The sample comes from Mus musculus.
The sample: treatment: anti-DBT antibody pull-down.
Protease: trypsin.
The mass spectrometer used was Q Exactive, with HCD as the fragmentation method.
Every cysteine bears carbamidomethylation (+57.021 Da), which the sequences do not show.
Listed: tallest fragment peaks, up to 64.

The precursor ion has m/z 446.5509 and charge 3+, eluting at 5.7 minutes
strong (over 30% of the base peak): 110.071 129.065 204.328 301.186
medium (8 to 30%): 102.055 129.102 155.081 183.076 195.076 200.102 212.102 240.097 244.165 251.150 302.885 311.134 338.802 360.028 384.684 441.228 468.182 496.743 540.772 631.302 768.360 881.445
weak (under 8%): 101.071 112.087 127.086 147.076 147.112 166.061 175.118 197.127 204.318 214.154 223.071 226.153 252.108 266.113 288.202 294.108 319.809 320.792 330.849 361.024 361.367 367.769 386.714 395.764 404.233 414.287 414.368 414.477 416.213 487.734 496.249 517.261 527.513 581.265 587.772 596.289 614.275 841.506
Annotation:
147.11 → y1
244.17 → y2
301.19 → y3
416.21 → y4
517.26 → y5
631.30 → y6
768.36 → y7
384.68 → y7++
881.45 → y8
441.23 → y8++
540.77 → y10++
129.10 → y1-H2O
226.15 → y2-H2O
614.28 → y6-NH3
496.25 → y9-H2O++
496.74 → y9-NH3++
596.29 → y11-NH3++
240.10 → b2-H2O
311.13 → b3-H2O
102.06 → a1
127.09 → int. GP-CO
155.08 → int. GP
200.10 → int. QA
251.15 → int. IH
252.11 → int. HN
468.18 → int. HNTD
101.07 → imm(Q)
110.07 → imm(H)
Peptide call: EQAQIHNTDGPK (prob. 99%)
Molecular formula: C55H88N18O21
Monoisotopic mass: 1336.6371 Da
Share of listed intensity explained: 55%
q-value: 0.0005
Precursor neutral mass: 1336.631 Da